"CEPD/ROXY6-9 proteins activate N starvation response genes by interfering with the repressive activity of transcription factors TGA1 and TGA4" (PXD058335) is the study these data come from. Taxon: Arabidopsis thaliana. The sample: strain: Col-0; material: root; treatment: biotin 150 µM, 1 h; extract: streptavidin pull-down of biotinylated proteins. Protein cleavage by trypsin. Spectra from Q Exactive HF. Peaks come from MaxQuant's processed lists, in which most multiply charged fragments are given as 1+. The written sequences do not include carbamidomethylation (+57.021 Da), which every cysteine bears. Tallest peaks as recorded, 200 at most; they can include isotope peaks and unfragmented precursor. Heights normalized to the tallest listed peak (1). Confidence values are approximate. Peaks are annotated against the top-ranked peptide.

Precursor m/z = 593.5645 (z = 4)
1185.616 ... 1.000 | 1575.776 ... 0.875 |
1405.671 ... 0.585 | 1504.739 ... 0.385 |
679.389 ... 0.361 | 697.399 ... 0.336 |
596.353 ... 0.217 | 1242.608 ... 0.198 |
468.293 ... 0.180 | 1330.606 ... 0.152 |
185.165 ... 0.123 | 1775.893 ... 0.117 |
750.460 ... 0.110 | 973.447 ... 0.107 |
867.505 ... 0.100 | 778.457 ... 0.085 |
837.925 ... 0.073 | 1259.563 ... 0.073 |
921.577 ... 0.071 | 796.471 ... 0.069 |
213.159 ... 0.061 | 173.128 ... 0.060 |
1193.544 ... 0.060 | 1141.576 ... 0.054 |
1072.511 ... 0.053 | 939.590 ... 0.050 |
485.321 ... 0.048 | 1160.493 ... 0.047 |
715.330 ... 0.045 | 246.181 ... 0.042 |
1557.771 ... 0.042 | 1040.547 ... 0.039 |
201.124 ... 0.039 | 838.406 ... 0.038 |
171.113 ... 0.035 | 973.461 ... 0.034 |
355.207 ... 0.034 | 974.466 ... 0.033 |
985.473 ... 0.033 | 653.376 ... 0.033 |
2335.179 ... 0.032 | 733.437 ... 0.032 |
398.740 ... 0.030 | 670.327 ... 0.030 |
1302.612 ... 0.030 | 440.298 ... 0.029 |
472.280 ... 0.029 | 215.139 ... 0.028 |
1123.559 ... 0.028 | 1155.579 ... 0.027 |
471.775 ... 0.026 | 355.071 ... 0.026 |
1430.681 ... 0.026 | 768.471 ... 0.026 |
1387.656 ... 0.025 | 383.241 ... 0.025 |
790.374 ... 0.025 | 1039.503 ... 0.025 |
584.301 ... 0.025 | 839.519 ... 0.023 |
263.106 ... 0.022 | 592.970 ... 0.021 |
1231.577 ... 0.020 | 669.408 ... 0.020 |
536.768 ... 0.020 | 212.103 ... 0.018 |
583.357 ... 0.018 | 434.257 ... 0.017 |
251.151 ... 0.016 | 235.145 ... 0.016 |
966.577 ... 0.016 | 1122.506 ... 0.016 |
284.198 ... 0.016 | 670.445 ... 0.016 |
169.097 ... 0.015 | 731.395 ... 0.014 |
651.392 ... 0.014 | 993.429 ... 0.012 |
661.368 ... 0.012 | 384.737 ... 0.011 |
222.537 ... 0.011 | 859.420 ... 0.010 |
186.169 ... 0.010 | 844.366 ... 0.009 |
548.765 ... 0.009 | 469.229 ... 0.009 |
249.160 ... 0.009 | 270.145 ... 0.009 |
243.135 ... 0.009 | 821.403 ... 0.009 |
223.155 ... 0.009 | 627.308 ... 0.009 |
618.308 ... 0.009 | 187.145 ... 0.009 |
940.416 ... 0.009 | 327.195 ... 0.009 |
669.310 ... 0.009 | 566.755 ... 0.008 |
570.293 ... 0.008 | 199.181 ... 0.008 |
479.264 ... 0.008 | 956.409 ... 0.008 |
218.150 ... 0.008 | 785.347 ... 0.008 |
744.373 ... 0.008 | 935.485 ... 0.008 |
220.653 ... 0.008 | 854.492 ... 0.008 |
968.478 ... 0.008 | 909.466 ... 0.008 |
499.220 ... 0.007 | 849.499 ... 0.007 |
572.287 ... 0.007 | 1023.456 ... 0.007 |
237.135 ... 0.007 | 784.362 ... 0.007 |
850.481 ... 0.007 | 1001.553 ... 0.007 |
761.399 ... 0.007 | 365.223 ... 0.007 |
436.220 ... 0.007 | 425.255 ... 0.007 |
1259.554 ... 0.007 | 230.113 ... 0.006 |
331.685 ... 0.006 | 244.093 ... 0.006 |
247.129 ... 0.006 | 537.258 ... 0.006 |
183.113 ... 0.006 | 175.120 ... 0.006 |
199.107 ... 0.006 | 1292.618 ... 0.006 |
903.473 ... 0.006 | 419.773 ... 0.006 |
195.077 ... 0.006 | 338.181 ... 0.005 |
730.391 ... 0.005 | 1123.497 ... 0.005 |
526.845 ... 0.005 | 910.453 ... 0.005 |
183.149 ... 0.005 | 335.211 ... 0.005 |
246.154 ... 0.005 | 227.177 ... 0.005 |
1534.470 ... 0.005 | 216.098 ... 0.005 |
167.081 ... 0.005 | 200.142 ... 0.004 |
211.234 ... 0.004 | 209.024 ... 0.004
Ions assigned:
246.181	y2
383.241	y3
583.357	y5
854.492	y7
1040.547	y9
1155.579	y10
1242.608	y11
1405.671	y12
469.229	y12+++
1504.739	y13
1575.776	y14
837.925	y15++
1775.893	y16
355.207	b3
468.293	b4
596.353	b5
697.399	b6
796.471	b7
398.740	b7++
867.505	b8
434.257	b8++
966.577	b9
1387.656	y12-H2O
1557.771	y14-H2O
338.181	b3-NH3
679.389	b6-H2O
778.457	b7-H2O
849.499	b8-H2O
850.481	b8-NH3
425.255	b8-H2O++
440.298	a4
669.408	a6
768.471	a7
171.113	int LG
173.128	int TV-CO
183.113	int TV-H2O
201.124	int TV
212.103	int QT-H2O
223.155	int LH-CO
230.113	int QT
237.135	int HV
251.151	int LH
284.198	int LGI
Rank 1: [+27.9949]-RLGIQTVAVYSDADRDSLHVK [high, 85%]